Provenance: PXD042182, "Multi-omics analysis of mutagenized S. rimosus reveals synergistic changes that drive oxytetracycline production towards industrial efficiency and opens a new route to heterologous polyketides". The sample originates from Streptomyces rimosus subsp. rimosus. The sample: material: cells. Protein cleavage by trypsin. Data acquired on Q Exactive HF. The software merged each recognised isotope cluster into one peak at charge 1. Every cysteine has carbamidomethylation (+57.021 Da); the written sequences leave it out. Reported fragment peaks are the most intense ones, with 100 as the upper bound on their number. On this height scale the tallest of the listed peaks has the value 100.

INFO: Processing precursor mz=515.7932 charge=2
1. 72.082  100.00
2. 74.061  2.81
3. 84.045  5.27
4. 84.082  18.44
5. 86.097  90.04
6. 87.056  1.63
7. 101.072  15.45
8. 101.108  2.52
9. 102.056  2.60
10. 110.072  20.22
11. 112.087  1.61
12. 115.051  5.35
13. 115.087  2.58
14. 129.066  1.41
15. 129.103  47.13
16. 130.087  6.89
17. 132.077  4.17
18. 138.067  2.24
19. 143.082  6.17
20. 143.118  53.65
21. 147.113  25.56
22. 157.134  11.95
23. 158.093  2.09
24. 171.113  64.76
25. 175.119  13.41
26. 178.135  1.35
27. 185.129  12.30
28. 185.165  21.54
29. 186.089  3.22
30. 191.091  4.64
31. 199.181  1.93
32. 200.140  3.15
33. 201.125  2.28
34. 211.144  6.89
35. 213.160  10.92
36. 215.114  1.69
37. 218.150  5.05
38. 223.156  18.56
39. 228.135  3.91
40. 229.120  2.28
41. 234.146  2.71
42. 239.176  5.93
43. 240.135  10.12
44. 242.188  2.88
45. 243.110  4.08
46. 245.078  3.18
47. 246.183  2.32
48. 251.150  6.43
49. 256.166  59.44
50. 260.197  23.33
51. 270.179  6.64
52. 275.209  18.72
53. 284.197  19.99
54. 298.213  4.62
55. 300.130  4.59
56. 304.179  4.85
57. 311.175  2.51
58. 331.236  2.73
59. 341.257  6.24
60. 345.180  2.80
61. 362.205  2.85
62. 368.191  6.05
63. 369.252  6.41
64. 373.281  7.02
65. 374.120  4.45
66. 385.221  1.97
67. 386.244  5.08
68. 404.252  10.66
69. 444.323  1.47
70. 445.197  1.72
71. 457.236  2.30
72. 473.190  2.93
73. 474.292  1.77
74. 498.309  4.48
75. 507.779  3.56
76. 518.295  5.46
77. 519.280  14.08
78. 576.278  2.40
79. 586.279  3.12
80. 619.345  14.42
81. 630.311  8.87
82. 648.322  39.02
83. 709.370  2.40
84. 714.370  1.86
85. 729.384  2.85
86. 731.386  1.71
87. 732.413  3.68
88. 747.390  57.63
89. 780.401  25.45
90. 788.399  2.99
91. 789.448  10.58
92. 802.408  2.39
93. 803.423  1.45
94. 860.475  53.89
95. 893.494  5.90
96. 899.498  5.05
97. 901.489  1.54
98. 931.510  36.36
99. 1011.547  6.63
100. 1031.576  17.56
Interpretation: VALVEDEKK, probability 0.99
PTMs: none
Theoretical neutral mass: 1029.5706 Da
Precursor mass error: +1.2 ppm
Bonds covered: 8 of 8
Protein match: Serine-protein kinase RsbW (rsbW2, A0ABY3Z1J7)
Species: Streptomyces rimosus
Measured neutral mass: 1029.572 Da
Order not shown by the fragments: none
Peaks accounted for:
ion	m/z
imm V	72.082
imm E-H2O	84.045
imm K-NH3	84.082
imm L/I	86.097
imm K	101.108
imm E	102.056
y1-H2O+	129.103
y1-NH3+	130.087
a2+	143.118
y1+	147.113
internal AL-CO	157.134
b2+	171.113
internal AL	185.129
internal LV-CO	185.165
internal VE-CO	201.125
internal LV	213.160
internal VE	229.120
internal ED	245.078
y2+	275.209
b3+	284.197
internal EDE	374.120
y3-H2O+	386.244
y3+	404.252
internal VEDE	473.190
y4+	519.280
y5-H2O+	630.311
y5+	648.322
y6-H2O+	729.384
y6+	747.390
y7+	860.475
y8+	931.510